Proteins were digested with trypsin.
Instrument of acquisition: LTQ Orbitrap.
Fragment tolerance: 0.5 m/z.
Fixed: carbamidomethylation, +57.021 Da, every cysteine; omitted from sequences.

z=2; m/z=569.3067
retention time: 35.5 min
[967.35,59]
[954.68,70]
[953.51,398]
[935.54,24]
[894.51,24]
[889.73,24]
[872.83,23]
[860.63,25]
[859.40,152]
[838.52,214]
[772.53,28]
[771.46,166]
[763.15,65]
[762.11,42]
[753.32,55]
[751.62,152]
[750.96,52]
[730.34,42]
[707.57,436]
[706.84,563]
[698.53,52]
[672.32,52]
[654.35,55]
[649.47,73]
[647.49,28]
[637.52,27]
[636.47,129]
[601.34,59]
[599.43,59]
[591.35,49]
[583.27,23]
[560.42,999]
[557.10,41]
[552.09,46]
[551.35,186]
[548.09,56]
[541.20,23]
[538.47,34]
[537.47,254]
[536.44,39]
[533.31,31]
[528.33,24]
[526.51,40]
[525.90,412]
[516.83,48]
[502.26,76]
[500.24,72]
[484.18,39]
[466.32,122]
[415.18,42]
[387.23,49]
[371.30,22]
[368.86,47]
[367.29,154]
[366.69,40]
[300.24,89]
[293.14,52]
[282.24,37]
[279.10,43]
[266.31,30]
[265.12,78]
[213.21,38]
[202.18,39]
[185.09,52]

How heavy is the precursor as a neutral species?
By the relation M = (m/z − 1.00728) × 2, M is 1136.599 Da.

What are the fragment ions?
185.09: b_2
266.31: y_2
282.24: b_3-H2O
300.24: b_3
367.29: y_3
387.23: b_4
466.32: y_4
484.18: b_5-H2O
502.26: b_5
525.90: y_10^2
537.47: y_5
538.47: y_5 iso1
560.42: prec-H2O^2
583.27: b_6-H2O
601.34: b_6
636.47: y_6
637.52: y_6 iso1
654.35: b_7-H2O
672.32: b_7
751.62: y_7
753.32: b_8-H2O
771.46: b_8
772.53: b_8 iso1
838.52: y_8
935.54: y_9-H2O
953.51: y_9
954.68: y_9 iso1

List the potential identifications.
SPDSDVAVTLK(+6) (almost certain, 99%)